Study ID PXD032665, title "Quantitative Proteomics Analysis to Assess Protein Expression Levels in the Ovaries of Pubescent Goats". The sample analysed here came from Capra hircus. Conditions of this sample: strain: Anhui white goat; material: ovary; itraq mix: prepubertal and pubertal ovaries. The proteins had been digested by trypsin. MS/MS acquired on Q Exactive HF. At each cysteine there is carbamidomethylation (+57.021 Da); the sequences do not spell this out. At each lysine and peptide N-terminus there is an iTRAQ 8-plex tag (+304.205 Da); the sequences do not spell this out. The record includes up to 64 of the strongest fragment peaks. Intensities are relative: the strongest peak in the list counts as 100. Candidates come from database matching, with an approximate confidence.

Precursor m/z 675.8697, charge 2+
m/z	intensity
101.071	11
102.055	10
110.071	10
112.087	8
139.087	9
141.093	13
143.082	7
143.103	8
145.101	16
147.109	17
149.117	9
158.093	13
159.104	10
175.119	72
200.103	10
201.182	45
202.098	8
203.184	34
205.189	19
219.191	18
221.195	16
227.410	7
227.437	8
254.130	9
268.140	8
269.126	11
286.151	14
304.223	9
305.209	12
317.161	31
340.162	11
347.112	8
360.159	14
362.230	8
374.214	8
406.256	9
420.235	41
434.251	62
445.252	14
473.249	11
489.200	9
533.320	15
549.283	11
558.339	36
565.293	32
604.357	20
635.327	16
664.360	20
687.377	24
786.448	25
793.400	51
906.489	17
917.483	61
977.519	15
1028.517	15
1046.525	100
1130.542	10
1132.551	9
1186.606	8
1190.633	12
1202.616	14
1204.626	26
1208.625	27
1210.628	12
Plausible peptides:
- EMVELAAQR	99%
PTMs: only the fixed ones
Theoretical neutral mass: 1349.7280 Da
Precursor error: -2.3 ppm
Backbone bonds with an ion: 7 of 8
Protein match: Cleavage and polyadenylation specificity factor subunit 3 (CPSF3, A0A452EJ68)
Location: 667-675
Species: Capra hircus
Precursor neutral mass: 1349.725 Da
Order not fixed by the main ion series: A7-Q8
Marked peaks: 175.119 = y1, 374.214 = y3, 445.252 = y4, 558.339 = y5, 687.377 = y6, 786.448 = y7, 917.483 = y8, 434.251 = b1, 565.293 = b2, 664.360 = b3, 793.400 = b4, 906.489 = b5, 977.519 = b6, 158.093 = y1-NH3, 286.151 = y2-NH3, 406.256 = a1, 360.159 = int MVE, 101.071 = Q immonium, 102.055 = E immonium, 112.087 = R-NH3 immonium, 305.209 = tag ion